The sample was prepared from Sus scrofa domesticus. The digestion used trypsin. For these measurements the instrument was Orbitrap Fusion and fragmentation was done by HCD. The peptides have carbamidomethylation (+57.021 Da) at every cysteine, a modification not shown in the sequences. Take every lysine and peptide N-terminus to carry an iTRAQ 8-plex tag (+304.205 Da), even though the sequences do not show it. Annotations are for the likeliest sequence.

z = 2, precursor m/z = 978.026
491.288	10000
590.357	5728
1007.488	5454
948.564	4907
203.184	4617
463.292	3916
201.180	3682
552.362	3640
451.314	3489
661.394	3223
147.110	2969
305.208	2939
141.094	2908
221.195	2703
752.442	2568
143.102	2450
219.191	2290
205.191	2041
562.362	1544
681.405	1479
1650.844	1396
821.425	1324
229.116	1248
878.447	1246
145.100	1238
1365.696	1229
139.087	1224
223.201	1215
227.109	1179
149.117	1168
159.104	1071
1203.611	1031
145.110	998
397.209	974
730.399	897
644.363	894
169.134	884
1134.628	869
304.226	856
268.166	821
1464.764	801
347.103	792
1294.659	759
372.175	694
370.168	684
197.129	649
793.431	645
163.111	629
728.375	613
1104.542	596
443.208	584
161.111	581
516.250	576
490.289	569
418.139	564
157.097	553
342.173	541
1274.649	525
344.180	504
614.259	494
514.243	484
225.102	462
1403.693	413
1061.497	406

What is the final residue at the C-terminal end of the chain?
K, that is, lysine.

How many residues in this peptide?
Number of residues: 12.

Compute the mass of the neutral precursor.
The expression (m/z − 1.00728) × 2 evaluates to 1954.037 Da.

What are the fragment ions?
451.314 (y1) | 552.362 (y2) | 681.405 (y3) | 752.442 (y4) | 948.564 (y6) | 1134.628 (y8) | 1294.659 (y9) | 1365.696 (y10) | 1464.764 (y11) | 491.288 (b1) | 590.357 (b2) | 661.394 (b3) | 821.425 (b4) | 878.447 (b5) | 1007.488 (b6) | 1104.542 (b7) | 1203.611 (b8) | 1274.649 (b9) | 1403.693 (b10) | 463.292 (a1) | 562.362 (a2) | 793.431 (a4) | 169.134 (int PV-CO) | 197.129 (int PV) | 268.166 (int PVA) | 347.103 (int CGE) | 397.209 (int EPVA) | 418.139 (int ACGE)

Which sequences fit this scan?
WVACGEPVAETK
Conf.: secure